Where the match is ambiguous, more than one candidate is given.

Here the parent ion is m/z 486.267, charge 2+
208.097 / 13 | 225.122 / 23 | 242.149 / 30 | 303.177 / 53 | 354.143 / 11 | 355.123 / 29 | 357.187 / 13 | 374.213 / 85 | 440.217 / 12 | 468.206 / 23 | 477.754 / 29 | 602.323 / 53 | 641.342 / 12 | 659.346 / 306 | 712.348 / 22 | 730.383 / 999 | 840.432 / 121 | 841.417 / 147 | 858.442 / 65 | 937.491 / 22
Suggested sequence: LQAGDLAGAR
Confidence: 99%
Chemical formula: C40H70N14O14
Calculated mass: 970.5196 Da
Intensity explained: 95%
Bond coverage: 6 of 9
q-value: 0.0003
Protein's organism: Caulobacter vibrioides
Observed mass: 970.519 Da
Fragment matches:
* 303.177 = y3
* 374.213 = y4
* 602.323 = y6
* 659.346 = y7
* 730.383 = y8
* 858.442 = y9
* 242.149 = b2
* 357.187 = y4-NH3
* 641.342 = y7-H2O
* 840.432 = y9-H2O
* 841.417 = y9-NH3
* 225.122 = b2-NH3
* 468.206 = b5-NH3
* 477.754 = prec-NH3++

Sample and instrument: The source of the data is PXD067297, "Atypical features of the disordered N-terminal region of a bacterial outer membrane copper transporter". Source species: Caulobacter vibrioides NA1000. The sample: strain: NA1000; medium: PYE. The protease here was trypsin. Note that the instrument was timsTOF Pro.